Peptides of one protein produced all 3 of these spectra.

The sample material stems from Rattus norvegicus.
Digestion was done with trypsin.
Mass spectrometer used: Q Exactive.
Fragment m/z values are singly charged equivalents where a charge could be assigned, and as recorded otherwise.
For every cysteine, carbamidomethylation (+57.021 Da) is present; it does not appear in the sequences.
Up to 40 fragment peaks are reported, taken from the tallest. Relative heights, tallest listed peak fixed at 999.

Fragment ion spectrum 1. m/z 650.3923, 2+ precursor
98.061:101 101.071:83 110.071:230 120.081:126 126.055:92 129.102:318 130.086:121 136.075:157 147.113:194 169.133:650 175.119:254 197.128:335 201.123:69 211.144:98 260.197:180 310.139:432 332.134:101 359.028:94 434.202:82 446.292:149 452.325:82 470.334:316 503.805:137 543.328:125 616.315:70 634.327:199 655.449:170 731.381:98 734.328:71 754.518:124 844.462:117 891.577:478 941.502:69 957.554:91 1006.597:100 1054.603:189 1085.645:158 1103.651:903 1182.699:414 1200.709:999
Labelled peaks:
147.113,y1 +K
260.197,y2 +L
470.334,y4 +PL
655.449,y6 +GK
754.518,y7 +V
891.577,y8 +H
446.292,y8++
1006.597,y9 +N(deam)
503.805,y9++
1103.651,y10 +P
1200.709,y11 +P
197.128,b2 +VP
129.102,y1-H2O
130.086,y1-NH3
452.325,y4-H2O
169.133,a2
211.144,PL internal
310.139,PPN(deam) internal
634.327,PN(deam)HVGK internal
110.071,immonium H
Interpretation: VPPN(deam)HVGKPLLK
Reliability: 99%

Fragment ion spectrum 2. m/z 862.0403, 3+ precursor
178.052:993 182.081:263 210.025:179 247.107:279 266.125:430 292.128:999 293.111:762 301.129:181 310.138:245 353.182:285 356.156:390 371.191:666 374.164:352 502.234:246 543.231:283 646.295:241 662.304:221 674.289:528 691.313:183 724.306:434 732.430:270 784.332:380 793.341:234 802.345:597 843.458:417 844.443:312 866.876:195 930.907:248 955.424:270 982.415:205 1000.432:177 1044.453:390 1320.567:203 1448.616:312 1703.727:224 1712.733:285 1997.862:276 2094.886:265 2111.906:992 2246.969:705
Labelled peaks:
182.081,y1 +Y
310.138,y2 +Q
724.306,y6
374.164,b4
674.289,b6 +YH
802.345,b7 +Q
1044.453,b10 +GGQ
1320.567,b12 +FE
1448.616,b13 +Q
793.341,b14++ +H
866.876,b15++ +F
930.907,b16++ +Q
1997.862,b17 +H
2111.906,b19 +GG
292.128,y2-H2O
293.111,y2-NH3
982.415,y8-NH3
356.156,b4-H2O
784.332,b7-H2O
2094.886,b19-NH3
646.295,a6
266.125,HQ internal
301.129,YH internal
Interpretation: GSQTYHQGGQFEQHFQHGGYQY
Reliability: 99%

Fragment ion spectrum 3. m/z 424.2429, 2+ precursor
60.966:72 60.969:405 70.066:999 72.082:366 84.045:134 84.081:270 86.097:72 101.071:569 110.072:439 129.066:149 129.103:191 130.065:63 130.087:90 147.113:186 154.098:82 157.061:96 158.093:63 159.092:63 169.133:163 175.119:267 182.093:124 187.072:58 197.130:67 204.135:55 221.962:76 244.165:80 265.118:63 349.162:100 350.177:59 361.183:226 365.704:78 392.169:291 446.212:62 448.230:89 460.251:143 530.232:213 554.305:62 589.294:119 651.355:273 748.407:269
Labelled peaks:
147.113,y1 +K
204.135,y2 +G
554.305,y5 +NHV
651.355,y6 +P
748.407,y7 +P
197.130,b2 +VP
129.103,y1-H2O
130.087,y1-NH3
169.133,a2
349.162,PNH internal
446.212,PPNH internal
448.230,PNHV internal
70.066,immonium P
72.082,immonium V
84.081,immonium K-NH3
110.072,immonium H
Interpretation: VPPNHVGK
Reliability: 98%

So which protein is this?
Protein FAM98A (Fam98a, Q5FWT1).

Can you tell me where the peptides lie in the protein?
VPPNHVGK (182-189), VPPNHVGKPLLK (182-193), GSQTYHQGGQFEQHFQHGGYQY (481-502).

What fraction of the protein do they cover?
In residues: 34 of 515, or 7%.